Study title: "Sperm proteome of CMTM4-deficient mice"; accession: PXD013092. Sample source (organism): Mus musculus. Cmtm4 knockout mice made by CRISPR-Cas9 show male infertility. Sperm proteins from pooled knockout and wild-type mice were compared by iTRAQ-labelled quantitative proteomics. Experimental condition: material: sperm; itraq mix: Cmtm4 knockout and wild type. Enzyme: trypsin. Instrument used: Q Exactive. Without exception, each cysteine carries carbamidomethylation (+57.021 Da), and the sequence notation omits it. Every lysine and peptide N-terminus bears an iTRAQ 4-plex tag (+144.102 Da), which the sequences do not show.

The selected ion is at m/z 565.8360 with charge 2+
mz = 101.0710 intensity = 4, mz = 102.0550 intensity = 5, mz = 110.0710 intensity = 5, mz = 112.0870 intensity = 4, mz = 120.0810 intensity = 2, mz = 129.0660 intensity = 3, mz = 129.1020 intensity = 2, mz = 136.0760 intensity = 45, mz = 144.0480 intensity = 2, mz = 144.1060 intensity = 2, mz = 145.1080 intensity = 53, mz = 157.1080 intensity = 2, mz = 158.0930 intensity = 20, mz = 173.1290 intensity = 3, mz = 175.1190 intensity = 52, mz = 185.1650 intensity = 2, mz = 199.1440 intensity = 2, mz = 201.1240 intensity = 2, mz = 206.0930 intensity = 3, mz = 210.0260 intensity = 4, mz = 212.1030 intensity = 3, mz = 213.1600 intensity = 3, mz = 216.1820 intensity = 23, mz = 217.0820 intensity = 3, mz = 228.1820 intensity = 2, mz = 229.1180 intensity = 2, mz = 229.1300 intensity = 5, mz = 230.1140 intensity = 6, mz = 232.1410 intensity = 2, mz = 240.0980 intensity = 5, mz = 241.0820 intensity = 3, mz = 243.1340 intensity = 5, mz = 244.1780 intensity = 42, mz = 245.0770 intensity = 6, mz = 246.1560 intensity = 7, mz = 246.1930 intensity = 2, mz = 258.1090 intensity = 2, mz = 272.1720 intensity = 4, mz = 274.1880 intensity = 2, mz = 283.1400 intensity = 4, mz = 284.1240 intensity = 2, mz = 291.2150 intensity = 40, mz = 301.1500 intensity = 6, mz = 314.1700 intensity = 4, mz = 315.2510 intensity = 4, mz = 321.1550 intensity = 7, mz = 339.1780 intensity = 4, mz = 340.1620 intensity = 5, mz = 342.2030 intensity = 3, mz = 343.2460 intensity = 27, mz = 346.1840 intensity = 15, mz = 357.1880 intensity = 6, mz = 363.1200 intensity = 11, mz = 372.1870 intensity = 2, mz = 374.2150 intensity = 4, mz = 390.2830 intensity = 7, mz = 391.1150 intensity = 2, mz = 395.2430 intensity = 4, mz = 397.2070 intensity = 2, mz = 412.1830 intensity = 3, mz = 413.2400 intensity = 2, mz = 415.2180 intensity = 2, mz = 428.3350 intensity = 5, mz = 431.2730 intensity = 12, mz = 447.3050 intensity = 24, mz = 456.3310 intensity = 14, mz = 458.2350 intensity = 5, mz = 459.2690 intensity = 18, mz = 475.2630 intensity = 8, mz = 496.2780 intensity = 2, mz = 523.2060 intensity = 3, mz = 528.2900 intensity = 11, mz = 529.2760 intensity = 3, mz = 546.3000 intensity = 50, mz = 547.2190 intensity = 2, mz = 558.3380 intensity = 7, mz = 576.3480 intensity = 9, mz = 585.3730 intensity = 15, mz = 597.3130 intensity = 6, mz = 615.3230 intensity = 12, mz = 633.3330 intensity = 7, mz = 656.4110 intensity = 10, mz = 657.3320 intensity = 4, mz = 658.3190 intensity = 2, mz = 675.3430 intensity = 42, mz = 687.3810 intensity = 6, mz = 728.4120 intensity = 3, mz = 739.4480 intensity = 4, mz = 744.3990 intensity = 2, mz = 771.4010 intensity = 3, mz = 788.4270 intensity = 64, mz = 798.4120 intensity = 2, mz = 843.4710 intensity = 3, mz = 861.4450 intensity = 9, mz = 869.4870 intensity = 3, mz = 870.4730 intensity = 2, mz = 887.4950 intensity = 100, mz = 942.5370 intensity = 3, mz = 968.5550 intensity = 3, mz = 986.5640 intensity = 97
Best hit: VVLEATQAR
Match confidence: 0.99
PTMs: only the fixed ones
Elemental formula: C46[13C]3H87N14[15N]O15
Calculated monoisotopic mass: 1129.6577 Da
Precursor error: -0.2 ppm
Bond coverage: 8 of 8
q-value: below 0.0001
From protein: Coiled-coil domain-containing protein 27 (Ccdc27, Q3V036)
Protein positions: 556-564
Taxon: Mus musculus
Residues whose order the peaks leave open: none
Annotation: y8 (887.4950) | y7 (788.4270) | intact tag (145.1080) | y1 (175.1190) | y5 (546.3000) | b1 (244.1780) | y6 (675.3430) | b2 (343.2460) | a1 (216.1820) | y1-17 (158.0930) | b4 (585.3730) | b3 (456.3310) | y5-18 (528.2900) | b5 (656.4110) | y4 (475.2630) | y2 (246.1560) | internal-TQ (230.1140) | y3-17 (357.1880) | internal-ATQ (301.1500) | y2-17 (229.1300) | immonium E (102.0550) | y4-17 (458.2350) | internal-LE (243.1340) | a3 (428.3350) | y6-18 (657.3320) | immonium Q (101.0710) | b6-18 (739.4480) | immonium R-17 (112.0870) | y3 (374.2150) | a2 (315.2510) | internal-LEA (314.1700) | internal-ATQ-18 (283.1400) | internal-VL (213.1600) | y8-18 (869.4870) | internal-TQ-18 (212.1030) | internal-VLE (342.2030) | y7-17 (771.4010) | y5-17 (529.2760) | y1-18 (157.1080) | y6-17 (658.3190) | internal-ATQA (372.1870) | y8-17 (870.4730) | internal-VLEA (413.2400) | internal-VL-28 (185.1650) | internal-LEAT (415.2180)